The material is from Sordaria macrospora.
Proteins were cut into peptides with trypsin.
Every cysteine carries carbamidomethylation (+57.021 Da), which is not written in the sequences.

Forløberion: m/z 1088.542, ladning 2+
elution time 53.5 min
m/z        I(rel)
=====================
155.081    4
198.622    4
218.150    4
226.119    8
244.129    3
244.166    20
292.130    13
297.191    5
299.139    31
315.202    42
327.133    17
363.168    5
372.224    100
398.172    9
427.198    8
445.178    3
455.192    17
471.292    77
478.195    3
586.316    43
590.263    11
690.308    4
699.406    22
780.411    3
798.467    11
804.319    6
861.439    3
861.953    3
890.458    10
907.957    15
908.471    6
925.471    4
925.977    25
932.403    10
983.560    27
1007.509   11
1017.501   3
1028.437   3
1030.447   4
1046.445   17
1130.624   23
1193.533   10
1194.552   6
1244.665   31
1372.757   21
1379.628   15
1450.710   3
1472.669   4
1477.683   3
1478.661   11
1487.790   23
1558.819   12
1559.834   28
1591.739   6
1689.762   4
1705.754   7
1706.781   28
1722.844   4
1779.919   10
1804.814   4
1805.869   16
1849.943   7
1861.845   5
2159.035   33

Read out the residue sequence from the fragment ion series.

A neutral mass of 2175.069 Da follows from the precursor at m/z 1088.542 with charge 2+.

Starting from water plus a proton (19.018), the y series reads from the C-terminus:
y2 218.150: +199.132 = a mass that would fit A + K
y3 315.202: +97.052 = P
y4 372.224: +57.022 = G
y5 471.292: +99.068 = V
y6 586.316: +115.024 = D
y7 699.406: +113.090 = L/I
y8 798.467: +99.061 = V
y10 983.560: +185.093 = a mass that would fit A + N, or G + Q
y11 1130.624: +147.064 = F
y12 1244.665: +114.041 = N
y13 1372.757: +128.092 = K
y14 1487.790: +115.033 = D
y15 1558.819: +71.029 = A
y? 1849.943: +291.124 = a mass that would fit Q + Y
The whole peptide (MH+) lies 326.13 above the last y ion, matching perhaps Y + Y

Take a proton (1.007) as the start and read the b series from the N-terminus:
b2 327.133: +326.126 = perhaps Y + Y
b3 398.172: +71.039 = A
b4 455.192: +57.020 = G
b? 804.319: +349.127 = a mass that would fit W + Y
b? 932.403: +128.084 = K
b? 1046.445: +114.042 = N
b? 1705.754: +659.309 = a gap (residues unknown)
b? 1861.845: +156.091 = a mass that would fit R, or G + V
MH+ less water exceeds the last b ion by 296.22, corresponding to a gap (residues unknown)

The complement of y 1558.819 lies 163.07 from b 455.192: Y

Combined: <326.126>AGYADKNF<185.093>VLDVGP<199.132>. These steps give only the mass of each gap. Mass does not tell L from I, so L stands for either.

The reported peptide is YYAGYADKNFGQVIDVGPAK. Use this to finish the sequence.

- YY: calculated 326.127, observed 326.126
- GQ: calculated 185.080, observed 185.093
- AK: calculated 199.132, observed 199.132
Its calculated mass is 2175.064 Da, and the precursor gives 2175.069.

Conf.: 0.99
Peaks accounted for: y2 at 218.150; y3 at 315.202; y4 at 372.224; y5 at 471.292; y6 at 586.316; y7 at 699.406; y8 at 798.467; y10 at 983.560; y11 at 1130.624; y12 at 1244.665; y13 at 1372.757; y14 at 1487.790; y15 at 1558.819; y16++ at 861.439; y18 at 1849.943; y18++ at 925.471; b2 at 327.133; b3 at 398.172; b4 at 455.192; b7 at 804.319; b8 at 932.403; b9 at 1046.445; b10 at 1193.533; b13 at 1477.683; b15 at 1705.754; b17 at 1861.845; y3-H2O at 297.191; b9-H2O at 1028.437; a2 at 299.139; a4 at 427.198; internal GP at 155.081; internal GPA at 226.119; internal DK at 244.129; internal YAG at 292.130; internal AGYA at 363.168